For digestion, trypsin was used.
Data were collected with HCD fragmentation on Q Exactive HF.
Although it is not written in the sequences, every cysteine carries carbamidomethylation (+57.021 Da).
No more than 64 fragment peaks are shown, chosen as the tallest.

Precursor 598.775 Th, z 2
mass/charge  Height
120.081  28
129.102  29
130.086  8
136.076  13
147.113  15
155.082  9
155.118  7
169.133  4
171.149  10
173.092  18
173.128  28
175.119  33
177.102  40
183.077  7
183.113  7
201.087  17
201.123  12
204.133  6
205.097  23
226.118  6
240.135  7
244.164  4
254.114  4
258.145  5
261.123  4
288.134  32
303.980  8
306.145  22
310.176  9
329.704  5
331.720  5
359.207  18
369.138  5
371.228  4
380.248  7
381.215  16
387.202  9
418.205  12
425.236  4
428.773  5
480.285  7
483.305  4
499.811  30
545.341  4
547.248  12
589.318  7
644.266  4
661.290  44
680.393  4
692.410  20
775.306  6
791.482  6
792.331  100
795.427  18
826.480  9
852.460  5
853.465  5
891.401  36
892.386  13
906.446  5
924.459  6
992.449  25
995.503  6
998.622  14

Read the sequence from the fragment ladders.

With m/z 598.775 and charge 2+, the precursor has a neutral mass of 1195.535 Da.

With water plus a proton (19.018) as the starting point, the y ladder from the C-terminus reads:
y1 175.119: +156.101 = R
y3 418.205: +243.086 = maybe D + Q, or E + N, or G + W; order not shown
y4 547.248: +129.043 = E
y5 661.290: +114.042 = N
y6 792.331: +131.041 = M
y7 891.401: +99.070 = V
y8 992.449: +101.048 = T
How far from the last y ion to MH+? 204.09 = maybe F + G; order not shown

b ladder, starting at 1.007 for a proton, read from the N-terminus:
b2 205.097: +204.090 = maybe F + G; order not shown
b3 306.145: +101.048 = T

So far the sequence reads [204.090 Da]TVMNE[243.086 Da]R, with masses in place of the unread parts.

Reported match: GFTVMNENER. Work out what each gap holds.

GF accounts for the 204.090 gap (calc. 204.090).
NE accounts for the 243.086 gap (calc. 243.086).
Its calculated mass is 1195.529 Da, and the precursor gives 1195.535.

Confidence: very strong, 99%
Assigned peaks: {"175.119": "y1", "418.205": "y3", "547.248": "y4", "661.290": "y5", "792.331": "y6", "891.401": "y7", "992.449": "y8", "205.097": "b2", "306.145": "b3", "644.266": "y5-NH3", "775.306": "y6-NH3", "288.134": "b3-H2O", "387.202": "b4-H2O", "177.102": "a2", "173.128": "TV-CO internal", "183.113": "TV-H2O internal", "201.123": "TV internal", "120.081": "immonium F"}